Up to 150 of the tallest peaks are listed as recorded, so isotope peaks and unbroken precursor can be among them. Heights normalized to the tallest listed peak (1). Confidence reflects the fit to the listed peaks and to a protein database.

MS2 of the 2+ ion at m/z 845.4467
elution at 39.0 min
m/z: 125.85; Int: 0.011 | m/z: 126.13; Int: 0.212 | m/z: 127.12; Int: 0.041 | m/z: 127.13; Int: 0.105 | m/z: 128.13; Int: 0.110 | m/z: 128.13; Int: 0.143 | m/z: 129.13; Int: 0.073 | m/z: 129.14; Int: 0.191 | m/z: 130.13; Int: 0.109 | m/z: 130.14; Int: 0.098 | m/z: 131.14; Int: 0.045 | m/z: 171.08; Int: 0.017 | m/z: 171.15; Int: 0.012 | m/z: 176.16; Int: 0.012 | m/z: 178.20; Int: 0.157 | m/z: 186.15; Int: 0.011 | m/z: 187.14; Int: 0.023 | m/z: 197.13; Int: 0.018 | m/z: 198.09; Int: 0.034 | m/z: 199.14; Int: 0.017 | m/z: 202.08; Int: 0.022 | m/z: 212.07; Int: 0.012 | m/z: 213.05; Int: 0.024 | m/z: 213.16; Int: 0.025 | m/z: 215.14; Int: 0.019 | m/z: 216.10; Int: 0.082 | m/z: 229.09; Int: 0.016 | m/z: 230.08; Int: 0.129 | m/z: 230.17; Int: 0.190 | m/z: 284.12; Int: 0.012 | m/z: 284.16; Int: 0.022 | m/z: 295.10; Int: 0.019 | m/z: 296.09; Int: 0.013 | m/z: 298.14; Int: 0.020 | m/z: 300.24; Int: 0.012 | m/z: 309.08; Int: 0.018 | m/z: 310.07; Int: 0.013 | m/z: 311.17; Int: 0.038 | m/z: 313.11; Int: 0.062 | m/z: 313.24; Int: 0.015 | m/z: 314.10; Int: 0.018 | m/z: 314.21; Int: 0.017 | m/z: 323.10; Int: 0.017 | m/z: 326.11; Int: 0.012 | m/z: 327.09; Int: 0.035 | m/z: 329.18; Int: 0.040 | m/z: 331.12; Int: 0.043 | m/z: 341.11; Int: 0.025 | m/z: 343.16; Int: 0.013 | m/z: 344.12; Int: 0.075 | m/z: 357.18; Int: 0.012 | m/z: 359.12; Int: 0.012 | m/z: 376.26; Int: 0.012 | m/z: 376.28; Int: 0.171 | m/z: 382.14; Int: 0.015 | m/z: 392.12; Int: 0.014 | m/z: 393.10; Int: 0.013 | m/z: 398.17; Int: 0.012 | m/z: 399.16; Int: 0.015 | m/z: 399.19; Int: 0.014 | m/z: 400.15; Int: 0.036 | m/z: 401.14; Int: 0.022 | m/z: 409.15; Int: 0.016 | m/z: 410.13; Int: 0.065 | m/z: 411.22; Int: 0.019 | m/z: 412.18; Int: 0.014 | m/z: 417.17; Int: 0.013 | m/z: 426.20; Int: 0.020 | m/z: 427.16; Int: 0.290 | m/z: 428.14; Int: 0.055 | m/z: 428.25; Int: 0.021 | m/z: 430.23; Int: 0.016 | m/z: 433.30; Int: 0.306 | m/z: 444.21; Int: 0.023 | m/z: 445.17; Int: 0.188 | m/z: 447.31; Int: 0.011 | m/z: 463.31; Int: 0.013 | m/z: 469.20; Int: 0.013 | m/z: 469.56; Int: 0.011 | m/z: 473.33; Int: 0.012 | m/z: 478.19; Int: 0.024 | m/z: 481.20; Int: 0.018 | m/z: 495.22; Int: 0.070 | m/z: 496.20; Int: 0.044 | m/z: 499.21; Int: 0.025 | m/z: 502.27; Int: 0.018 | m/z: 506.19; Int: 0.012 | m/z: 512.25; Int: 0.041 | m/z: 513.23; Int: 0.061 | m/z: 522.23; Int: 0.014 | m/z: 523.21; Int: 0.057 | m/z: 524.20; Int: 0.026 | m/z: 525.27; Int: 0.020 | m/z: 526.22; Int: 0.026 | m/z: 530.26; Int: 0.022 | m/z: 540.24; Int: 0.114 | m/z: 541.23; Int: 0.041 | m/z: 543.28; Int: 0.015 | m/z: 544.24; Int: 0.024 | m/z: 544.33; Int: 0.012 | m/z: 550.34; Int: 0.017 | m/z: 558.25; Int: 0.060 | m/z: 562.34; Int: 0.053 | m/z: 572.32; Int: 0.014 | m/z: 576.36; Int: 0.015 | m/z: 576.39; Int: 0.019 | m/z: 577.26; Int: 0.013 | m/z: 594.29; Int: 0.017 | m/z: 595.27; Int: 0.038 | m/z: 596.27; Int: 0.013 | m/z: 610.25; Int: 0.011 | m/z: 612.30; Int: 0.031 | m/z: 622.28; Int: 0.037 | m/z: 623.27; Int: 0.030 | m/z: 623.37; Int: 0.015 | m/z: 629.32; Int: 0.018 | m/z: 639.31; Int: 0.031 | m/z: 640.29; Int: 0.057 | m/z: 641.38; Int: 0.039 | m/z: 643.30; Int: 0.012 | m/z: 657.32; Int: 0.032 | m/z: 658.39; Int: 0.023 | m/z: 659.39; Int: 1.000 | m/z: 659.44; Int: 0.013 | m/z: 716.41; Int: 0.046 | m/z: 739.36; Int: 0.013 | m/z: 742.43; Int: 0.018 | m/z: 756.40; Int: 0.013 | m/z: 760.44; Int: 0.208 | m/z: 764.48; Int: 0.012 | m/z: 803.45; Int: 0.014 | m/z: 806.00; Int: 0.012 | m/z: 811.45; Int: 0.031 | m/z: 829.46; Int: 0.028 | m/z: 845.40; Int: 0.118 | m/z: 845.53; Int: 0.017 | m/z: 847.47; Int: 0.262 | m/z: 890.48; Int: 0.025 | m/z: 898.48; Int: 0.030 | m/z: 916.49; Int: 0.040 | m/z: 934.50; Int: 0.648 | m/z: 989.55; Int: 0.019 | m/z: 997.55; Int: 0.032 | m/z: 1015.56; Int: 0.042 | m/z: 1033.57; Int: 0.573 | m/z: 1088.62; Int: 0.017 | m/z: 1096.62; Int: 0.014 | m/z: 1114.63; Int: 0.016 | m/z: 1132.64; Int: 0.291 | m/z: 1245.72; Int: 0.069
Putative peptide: NDNTLVVSSTPEGK(tmt) - 99%
Chemical formula: C68[13C]4H121N18[15N]O27; Calculated mass: 1688.8784 Da; Backbone bonds with an ion: 12 of 13; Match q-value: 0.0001; Source protein: E3 ubiquitin-protein ligase RNF213 (Rnf213, E9Q555); Protein positions: 37-50; Taxon: Mus musculus; Observed mass: 1688.879 Da
What each peak is: 659.39 [y4]; 934.50 [y7]; 1033.57 [y8]; 433.30 [y2]; 1132.64 [y9]; 427.16 [b4-H2O]; 847.47 [y6]; 126.13 [reporter]; 760.44 [y5]; 129.14 [reporter]; 230.17 [cleaved tag]; 445.17 [b4]; 376.28 [y1]; 128.13 [reporter]; 230.08 [b2]; 540.24 [b5-H2O]; 128.13 [reporter]; 130.13 [reporter]; 127.13 [reporter]; 130.14 [reporter]; 216.10 [int(NT)]; 344.12 [b3]; 129.13 [reporter]; 1245.72 [y10]; 313.11 [int(DNT-H2O)]; 558.25 [b5]; 640.29 [b6-NH3]; 428.14 [b4-NH3]; 562.34 [y3]; 131.14 [reporter]; 331.12 [int(DNT)]; 1015.56 [y8-H2O]; 127.12 [reporter]; 541.23 [b5-NH3]; 916.49 [y7-H2O]; 329.18 [int(NTL)]; 641.38 [y4-H2O]; 311.17 [int(NTL-H2O)]; 327.09 [b3-NH3]; 198.09 [int(NT-H2O)]; 657.32 [b6]; 639.31 [b6-H2O]; 829.46 [y6-H2O]; 213.16 [int(LV)]; 213.05 [b2-NH3]; 187.14 [int(TL-CO)]; 444.21 [int(DNTL)]; 202.08 [a2]; 530.26 [a5]; 428.25 [int(NTLV)]; 215.14 [int(TL)]; 742.43 [y5-H2O]; 629.32 [a6]; 197.13 [int(TL-H2O)]; 199.14 [int(VV)]; 314.21 [int(TLV)]; 1114.63 [y9-H2O]; 623.37 [y10 2+]; 417.17 [a4]; 739.36 [b7-NH3]; 326.11 [b3-H2O]; 212.07 [b2-H2O]; 284.12 [int(PEG)]; 171.15 [int(VV-CO)]; 544.33 [y3-H2O]

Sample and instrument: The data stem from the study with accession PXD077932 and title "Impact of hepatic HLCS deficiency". Biological source: Mus musculus. Experimental condition: run type: fraction series; material: liver; genotype: Hlcs floxed; time: 24 h fasted; tmt mix: eGFP-injected control and iCre-injected Hlcs liver knockout; fraction: 7. Peptides were generated by digestion with trypsin. Acquired on Orbitrap Fusion Lumos with HCD.